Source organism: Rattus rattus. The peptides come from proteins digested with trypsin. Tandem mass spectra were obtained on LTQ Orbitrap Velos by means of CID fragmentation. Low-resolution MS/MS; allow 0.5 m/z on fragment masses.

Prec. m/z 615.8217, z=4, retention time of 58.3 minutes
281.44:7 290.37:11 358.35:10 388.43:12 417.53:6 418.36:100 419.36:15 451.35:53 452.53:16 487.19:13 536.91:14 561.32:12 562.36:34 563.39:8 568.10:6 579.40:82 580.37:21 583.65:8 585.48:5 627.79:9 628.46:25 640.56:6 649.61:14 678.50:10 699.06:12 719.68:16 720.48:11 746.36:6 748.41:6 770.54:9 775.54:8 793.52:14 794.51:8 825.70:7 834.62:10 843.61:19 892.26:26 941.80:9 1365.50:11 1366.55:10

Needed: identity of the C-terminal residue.
Lysine (K).

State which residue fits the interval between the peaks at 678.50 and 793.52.
The gap is 115.02, which matches aspartate (D), residue mass 115.03.

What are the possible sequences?
[+304.2054]-LPLM[+15.9949]EC[+57.0215]VQM[+15.9949]TQDVQK[+304.2054] (99%)

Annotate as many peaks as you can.
290.37 → y2(2+)
388.43 → b4(2+) or y4-H2O(2+)
418.36 → b1
419.36 → b1 M+1
451.35 → y1
452.53 → y1 M+1
561.32 → y2-H2O
562.36 → y2-NH3
563.39 → y2-NH3 M+1
579.40 → y2
580.37 → y2 M+1
585.48 → y7(2+)
628.46 → b3
640.56 → y8-H2O(2+)
649.61 → y8(2+)
678.50 → y3
699.06 → y9(2+)
770.54 → b10(2+)
793.52 → y4
794.51 → y4 M+1
825.70 → b11-H2O(2+)
834.62 → b11(2+) or y11-H2O(2+)
843.61 → y11(2+)
892.26 → b12(2+)
941.80 → b13(2+)

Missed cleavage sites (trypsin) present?
Missed sites: 0.

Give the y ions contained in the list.
y1, y2, y3, y4, y7, y8, y9 and y11.